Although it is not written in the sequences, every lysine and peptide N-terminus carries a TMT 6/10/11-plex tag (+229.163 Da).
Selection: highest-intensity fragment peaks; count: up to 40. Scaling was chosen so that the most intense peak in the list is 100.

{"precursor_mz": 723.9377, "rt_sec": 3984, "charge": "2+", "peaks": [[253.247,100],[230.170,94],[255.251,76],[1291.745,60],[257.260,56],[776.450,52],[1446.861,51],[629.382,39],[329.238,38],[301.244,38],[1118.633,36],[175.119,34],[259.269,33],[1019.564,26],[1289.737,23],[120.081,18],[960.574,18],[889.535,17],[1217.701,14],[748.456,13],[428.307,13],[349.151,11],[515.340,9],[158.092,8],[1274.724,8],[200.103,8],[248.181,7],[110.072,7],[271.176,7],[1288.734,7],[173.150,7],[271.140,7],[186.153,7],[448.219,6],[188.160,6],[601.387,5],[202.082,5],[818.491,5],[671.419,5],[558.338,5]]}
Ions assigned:
  175.119 y1 +R
  558.338 y5
  671.419 y6 +I
  818.491 y7 +F
  1019.564 y9 +SN
  1118.633 y10 +V
  329.238 b1 +V
  428.307 b2 +V
  515.340 b3 +S
  629.382 b4 +N
  776.450 b5 +F
  889.535 b6 +I
  960.574 b7 +A
  158.092 y1-NH3
  271.176 y2-NH3
  301.244 a1
  601.387 a4
  748.456 a5
  1446.861 p
  271.140 AQA internal
  349.151 SNF internal
  448.219 VSNF internal
  120.081 Imm-F
  230.170 whole tag
Candidate sequences: {"VVSNFIAQALR": "tentative", "VVSNFIAQAIR": "tentative"}

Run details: The biological source of the sample is Lathyrus oleraceus subsp. oleraceus. Conditions of this sample: material: seed protein isolate. Digestion of the proteins employed trypsin. Spectra were acquired on Q Exactive.